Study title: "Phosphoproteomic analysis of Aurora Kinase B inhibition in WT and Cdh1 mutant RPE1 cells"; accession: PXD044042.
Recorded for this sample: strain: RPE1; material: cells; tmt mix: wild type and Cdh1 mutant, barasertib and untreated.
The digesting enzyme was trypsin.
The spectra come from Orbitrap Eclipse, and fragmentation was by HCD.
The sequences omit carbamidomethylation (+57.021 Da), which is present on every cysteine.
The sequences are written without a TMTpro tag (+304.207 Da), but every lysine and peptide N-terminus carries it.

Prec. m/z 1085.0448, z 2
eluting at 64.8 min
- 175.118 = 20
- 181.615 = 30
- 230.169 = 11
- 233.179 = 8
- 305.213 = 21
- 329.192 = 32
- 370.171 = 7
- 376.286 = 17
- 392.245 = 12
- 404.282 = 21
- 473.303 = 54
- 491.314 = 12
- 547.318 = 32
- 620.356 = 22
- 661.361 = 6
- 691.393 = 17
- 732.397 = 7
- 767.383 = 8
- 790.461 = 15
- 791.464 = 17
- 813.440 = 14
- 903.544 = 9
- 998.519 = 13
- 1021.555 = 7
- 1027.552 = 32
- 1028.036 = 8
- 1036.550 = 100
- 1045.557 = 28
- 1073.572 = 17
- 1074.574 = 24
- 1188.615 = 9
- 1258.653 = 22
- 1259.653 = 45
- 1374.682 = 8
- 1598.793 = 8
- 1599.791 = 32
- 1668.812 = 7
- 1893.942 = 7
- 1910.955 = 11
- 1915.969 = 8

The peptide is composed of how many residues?
Peptide length = 17 residues.

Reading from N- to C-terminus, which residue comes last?
Residue: arginine (R).

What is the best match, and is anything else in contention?
VS(+79.97)PQDANPLMANGTLTR
Estimated confidence: firm, 99%

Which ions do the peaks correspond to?
y1 +R (175.118); y5 (547.318); y6 +N (661.361); y7 +A (732.397); y10 +PLM (1073.572); y12 +AN (1258.653); y15 +PQD (1598.793); b1 +V (404.282); b2-H3PO4 (473.303); b5-H3PO4 (813.440); b7-H3PO4 (998.519); a1 (376.286); cleaved tag (305.213)

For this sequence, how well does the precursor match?
Error in ppm: +5.9 (calculated m/z 1085.0384).